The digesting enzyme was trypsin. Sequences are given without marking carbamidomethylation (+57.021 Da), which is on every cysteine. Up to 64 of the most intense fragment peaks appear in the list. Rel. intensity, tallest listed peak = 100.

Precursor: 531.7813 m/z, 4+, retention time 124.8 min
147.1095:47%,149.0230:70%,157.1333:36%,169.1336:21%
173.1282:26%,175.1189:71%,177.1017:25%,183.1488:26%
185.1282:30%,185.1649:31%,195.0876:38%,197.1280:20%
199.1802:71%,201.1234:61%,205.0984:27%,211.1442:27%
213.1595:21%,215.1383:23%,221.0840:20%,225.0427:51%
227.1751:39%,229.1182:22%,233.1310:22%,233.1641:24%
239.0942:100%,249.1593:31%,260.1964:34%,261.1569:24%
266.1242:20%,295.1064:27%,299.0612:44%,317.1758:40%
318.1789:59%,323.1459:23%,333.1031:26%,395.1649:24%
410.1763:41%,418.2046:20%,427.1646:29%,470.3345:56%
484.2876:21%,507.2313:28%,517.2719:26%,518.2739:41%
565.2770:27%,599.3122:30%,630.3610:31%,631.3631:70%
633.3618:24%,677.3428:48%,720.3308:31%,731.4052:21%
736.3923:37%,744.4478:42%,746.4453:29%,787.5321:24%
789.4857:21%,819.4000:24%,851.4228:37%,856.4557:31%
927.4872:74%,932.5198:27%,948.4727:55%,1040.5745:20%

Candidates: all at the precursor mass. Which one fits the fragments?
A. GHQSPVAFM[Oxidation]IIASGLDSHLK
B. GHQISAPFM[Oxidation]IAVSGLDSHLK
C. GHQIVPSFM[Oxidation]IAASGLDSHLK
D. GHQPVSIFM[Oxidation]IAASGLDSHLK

A - GHQSPVAFM[Oxidation]IIASGLDSHLK. Matched b and y ions by option: 11 for A, 6 for B, 7 for C and 7 for D.

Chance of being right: 0.90
Peak assignments: y_2 = 260.20 | y_4 = 484.29 | y_5 = 599.31 | y_8 = 856.46 | y_9 = 927.49 | y_10 = 1040.57 | b_2 = 195.09 | b_3 = 323.15 | b_4 = 410.18 | b_5 = 507.23 | b_7 = 677.34
Likely co-fragmented peptide: GFLLLVEGGR, 2+, precursor 530.81. Ions: y_1 = 175.12 | b_2 = 205.10 | b_3 = 318.18 | y_4 = 418.20 | y_5 = 517.27 | y_6 = 630.36